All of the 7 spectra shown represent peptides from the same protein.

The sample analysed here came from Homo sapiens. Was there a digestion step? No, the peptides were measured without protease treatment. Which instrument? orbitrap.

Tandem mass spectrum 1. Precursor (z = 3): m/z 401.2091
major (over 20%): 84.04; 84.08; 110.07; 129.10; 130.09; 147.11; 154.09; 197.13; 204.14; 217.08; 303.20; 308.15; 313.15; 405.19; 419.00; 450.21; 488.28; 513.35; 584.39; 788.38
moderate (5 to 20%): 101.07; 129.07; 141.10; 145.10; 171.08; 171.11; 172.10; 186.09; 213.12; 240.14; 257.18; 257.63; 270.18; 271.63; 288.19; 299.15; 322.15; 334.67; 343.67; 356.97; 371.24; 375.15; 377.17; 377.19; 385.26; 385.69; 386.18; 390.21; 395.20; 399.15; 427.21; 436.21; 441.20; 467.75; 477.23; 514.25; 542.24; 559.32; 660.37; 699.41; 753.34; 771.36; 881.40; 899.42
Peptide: (-17.03)-QGVHHTAGQVGK
P(correct): 99%
Fragment ions:
147.11 y1+
204.14 y2+
303.20 y3+
488.28 y5+
559.32 y6+
660.37 y7+
467.75 y9++
405.19 b4+
542.24 b5+
271.63 b5++
322.15 b6++
771.36 b8+
386.18 b8++
899.42 b9+
450.21 b9++
129.10 y1-H2O+
130.09 y1-NH3+
390.21 y8-H2O++
313.15 b6-H2O++
753.34 b8-H2O+
881.40 b9-H2O+
441.20 b9-H2O++
84.04 a1+
240.14 a3+
377.19 a4+
514.25 a5+
395.20 p-H2O+++
84.08 immonium K-NH3
101.07 immonium Q
110.07 immonium H

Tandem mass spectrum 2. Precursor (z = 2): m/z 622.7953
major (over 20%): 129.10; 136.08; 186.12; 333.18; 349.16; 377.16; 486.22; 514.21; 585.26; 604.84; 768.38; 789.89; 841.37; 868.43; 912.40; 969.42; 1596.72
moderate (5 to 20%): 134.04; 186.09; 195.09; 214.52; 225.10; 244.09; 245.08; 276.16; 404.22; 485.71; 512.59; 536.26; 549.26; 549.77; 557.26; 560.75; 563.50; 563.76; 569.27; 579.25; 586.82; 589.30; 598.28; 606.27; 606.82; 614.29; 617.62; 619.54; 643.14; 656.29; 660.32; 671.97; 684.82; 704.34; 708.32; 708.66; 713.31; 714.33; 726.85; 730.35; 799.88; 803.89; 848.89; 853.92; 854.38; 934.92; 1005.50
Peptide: (-17.03)-QGAHHAAGQAGKE
P(correct): 99%
Fragment ions:
276.16 y2+
333.18 y3+
404.22 y4+
589.30 y6+
660.32 y7+
868.43 y9+
1005.50 y10+
377.16 b4+
514.21 b5+
585.26 b6+
656.29 b7+
713.31 b8+
841.37 b9+
912.40 b10+
969.42 b11+
549.26 b12++
349.16 a4+
486.22 a5+
557.26 a6+

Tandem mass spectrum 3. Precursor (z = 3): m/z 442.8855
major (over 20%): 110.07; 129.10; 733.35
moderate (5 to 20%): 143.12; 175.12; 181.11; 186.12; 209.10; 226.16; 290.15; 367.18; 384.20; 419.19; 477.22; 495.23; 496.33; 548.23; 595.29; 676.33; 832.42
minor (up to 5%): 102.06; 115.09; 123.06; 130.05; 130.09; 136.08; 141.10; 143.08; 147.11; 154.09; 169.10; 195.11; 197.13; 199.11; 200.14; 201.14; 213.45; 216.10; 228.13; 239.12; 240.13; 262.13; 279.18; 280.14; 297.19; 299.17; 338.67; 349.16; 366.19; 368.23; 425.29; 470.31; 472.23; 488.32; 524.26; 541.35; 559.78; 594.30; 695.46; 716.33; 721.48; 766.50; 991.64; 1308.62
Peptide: HAASQVGKEEDR
P(correct): 99%
Fragment ions:
175.12 y1+
290.15 y2+
419.19 y3+
548.23 y4+
676.33 y5+
338.67 y5++
733.35 y6+
832.42 y7+
524.26 y9++
559.78 y10++
595.29 y11++
209.10 b2+
280.14 b3+
367.18 b4+
495.23 b5+
594.30 b6+
716.33 y6-NH3+
472.23 y8-NH3++
262.13 b3-H2O+
349.16 b4-H2O+
477.22 b5-H2O+
239.12 b5-H2O++
181.11 a2+
115.09 int. AA-CO
143.08 int. AA
186.12 int. GK
200.14 int. QV-CO
216.10 int. SQ
228.13 int. QV
102.06 immonium E
110.07 immonium H

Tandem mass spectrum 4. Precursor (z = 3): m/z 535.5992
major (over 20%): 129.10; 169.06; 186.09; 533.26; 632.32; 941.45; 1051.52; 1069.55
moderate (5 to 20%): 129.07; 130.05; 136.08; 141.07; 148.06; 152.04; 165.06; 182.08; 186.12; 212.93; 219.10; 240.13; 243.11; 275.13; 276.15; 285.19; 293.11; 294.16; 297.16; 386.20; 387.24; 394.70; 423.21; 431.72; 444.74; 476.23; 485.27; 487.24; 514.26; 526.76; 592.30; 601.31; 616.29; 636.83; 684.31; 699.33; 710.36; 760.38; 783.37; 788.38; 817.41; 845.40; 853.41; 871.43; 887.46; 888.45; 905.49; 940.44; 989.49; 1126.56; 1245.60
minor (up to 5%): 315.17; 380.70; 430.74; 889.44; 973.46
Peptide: GQGVHHTAGQVGKEAE
P(correct): 99%
Fragment ions:
148.06 y1+
219.10 y2+
476.23 y4+
533.26 y5+
632.32 y6+
760.38 y7+
380.70 y7++
817.41 y8+
888.45 y9+
989.49 y10+
1126.56 y11+
710.36 y14++
186.09 b2+
243.11 b3+
616.29 b6+
788.38 b8+
394.70 b8++
845.40 b9+
423.21 b9++
973.46 b10+
487.24 b10++
130.05 y1-H2O+
1245.60 y12-H2O+
169.06 b2-NH3+
699.33 b7-H2O+
285.19 int. VGK
294.16 int. GVH
297.16 int. GKE-H2O
315.17 int. GKE

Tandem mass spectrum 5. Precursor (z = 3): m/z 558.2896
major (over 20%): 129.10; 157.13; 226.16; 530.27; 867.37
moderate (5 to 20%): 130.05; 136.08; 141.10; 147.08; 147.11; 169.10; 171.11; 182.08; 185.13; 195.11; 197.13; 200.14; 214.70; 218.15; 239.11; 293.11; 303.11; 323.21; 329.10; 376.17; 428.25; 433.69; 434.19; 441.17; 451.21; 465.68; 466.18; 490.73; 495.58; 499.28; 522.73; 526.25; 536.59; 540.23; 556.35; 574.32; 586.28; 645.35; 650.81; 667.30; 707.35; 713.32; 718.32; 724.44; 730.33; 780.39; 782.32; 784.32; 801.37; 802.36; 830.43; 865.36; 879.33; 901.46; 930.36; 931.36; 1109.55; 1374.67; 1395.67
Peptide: LGQGAHHAAGQAGKELQ
P(correct): 99%
Fragment ions:
147.08 y1+
574.32 y5+
645.35 y6+
830.43 y8+
901.46 y9+
1109.55 y11+
1374.67 y14+
780.39 y16++
171.11 b2+
707.35 b15++
130.05 y1-NH3+
499.28 y4-H2O+
650.81 y13-NH3++
1395.67 b15-H2O+

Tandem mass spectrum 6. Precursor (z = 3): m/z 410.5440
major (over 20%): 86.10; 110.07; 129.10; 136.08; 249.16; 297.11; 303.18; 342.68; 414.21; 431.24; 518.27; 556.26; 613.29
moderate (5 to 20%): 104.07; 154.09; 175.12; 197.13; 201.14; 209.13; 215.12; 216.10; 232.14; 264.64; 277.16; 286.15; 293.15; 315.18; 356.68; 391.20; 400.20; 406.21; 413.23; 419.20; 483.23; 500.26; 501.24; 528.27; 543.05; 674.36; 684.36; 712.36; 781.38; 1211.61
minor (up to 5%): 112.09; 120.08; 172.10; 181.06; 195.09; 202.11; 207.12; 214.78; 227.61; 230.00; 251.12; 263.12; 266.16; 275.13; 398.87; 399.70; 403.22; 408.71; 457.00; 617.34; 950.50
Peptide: (-17.03)-QGLHHGVSQAGR
P(correct): 99%
Fragment ions:
175.12 y1+
232.14 y2+
303.18 y3+
431.24 y4+
518.27 y5+
617.34 y6+
674.36 y7+
406.21 y8++
419.20 b4+
556.26 b5+
613.29 b6+
712.36 b7+
356.68 b7++
400.20 b8++
215.12 y2-NH3+
286.15 y3-NH3+
413.23 y4-H2O+
414.21 y4-NH3+
500.26 y5-H2O+
501.24 y5-NH3+
251.12 y5-NH3++
781.38 b8-H2O+
528.27 a5+
684.36 a7+
195.09 int. HG
216.10 int. SQ
275.13 int. HH
86.10 immonium L/I
110.07 immonium H
112.09 immonium R-NH3

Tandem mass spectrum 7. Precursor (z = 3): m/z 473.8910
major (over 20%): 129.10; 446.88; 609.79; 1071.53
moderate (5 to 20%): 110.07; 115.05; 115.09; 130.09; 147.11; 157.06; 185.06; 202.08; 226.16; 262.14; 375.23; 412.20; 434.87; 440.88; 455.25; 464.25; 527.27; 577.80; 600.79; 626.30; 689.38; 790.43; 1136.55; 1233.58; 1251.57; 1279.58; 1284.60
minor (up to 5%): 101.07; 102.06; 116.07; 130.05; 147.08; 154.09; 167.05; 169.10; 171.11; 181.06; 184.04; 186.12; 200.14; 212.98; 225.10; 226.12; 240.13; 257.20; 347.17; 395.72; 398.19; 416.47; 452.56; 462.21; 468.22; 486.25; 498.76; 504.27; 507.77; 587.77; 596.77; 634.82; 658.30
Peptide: SNM(+15.99)GSHTGKELDK
P(correct): 99%
Fragment ions:
147.11 y1+
262.14 y2+
375.23 y3+
504.27 y4+
689.38 y6+
790.43 y7+
395.72 y7++
464.25 y8++
507.77 y9++
609.79 y11++
202.08 b2+
129.10 y1-H2O+
130.09 y1-NH3+
486.25 y4-H2O+
455.25 y8-H2O++
498.76 y9-H2O++
527.27 y10-H2O++
577.80 y11-CH4SO++
600.79 y11-H2O++
658.30 y12-NH3++
185.06 b2-NH3+
452.56 p-CH4SO+++
468.22 p-NH3+++
186.12 int. GK
225.10 int. SH
102.06 immonium E
110.07 immonium H

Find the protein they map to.
Suprabasin (SBSN, Q6UWP8).

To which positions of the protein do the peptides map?
SNMGSHTGKELDK (73-85), GQGVHHTAGQVGKEAE (279-294), QGVHHTAGQVGK (280-291), HAASQVGKEEDR (392-403), QGLHHGVSQAGR (406-417), LGQGAHHAAGQAGKELQ (512-528), QGAHHAAGQAGKE (514-526).

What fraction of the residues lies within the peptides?
Sequence coverage: 70/590 residues, 12%.